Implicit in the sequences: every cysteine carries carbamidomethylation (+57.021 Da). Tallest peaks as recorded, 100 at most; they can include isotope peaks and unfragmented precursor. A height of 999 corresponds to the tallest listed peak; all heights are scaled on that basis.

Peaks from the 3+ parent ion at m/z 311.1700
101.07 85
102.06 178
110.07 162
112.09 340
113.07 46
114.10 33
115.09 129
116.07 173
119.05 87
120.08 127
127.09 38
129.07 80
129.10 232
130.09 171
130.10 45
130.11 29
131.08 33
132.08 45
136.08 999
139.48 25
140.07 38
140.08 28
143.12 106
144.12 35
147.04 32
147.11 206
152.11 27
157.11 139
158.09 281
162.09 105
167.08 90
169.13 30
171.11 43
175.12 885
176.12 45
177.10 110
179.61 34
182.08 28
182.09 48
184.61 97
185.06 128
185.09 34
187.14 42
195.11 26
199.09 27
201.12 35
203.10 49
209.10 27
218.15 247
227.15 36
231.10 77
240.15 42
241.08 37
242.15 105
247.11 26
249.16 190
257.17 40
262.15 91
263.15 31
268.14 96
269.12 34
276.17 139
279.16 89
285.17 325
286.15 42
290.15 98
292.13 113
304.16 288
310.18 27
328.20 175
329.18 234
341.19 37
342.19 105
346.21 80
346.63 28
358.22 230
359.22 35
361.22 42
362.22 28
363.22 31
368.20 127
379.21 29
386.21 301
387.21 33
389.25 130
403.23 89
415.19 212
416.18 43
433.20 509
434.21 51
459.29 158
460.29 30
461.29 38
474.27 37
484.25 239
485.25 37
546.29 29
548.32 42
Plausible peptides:
- RQTIEER	very high, 98%
Mods: none
Theoretical neutral mass: 930.4883 Da
Error: -0.1 ppm
Matched intensity: 39%
Bonds covered: 5 of 6
From protein: Eukaryotic translation initiation factor 3 subunit A (EIF3A, Q14152)
Residues: 572-578
Neutral mass: 930.488 Da
Residues the ladder does not order: R1-Q2
Assignments:
101.07 → immonium Q
102.06 → immonium E
112.09 → immonium R-NH3
157.11 → y1-H2O
158.09 → y1-NH3
175.12 → y1
176.12 → y1 isotope
184.61 → b3-H2O 2+
257.17 → a2
268.14 → b2-NH3
285.17 → b2
286.15 → y2-H2O
304.16 → y2
358.22 → a3
359.22 → a3 isotope
368.20 → b3-H2O
386.21 → b3
387.21 → b3 isotope
415.19 → y3-H2O
433.20 → y3
434.21 → y3 isotope
546.29 → y4

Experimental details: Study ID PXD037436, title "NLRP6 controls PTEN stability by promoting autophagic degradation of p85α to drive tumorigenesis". Derived from Homo sapiens. Sample details: treatment: Flag-p85α plasmid transfection; extract: anti-Flag immunoprecipitation, SDS-PAGE in-gel digest. The digestion used trypsin. Instrument: Q Exactive, HCD.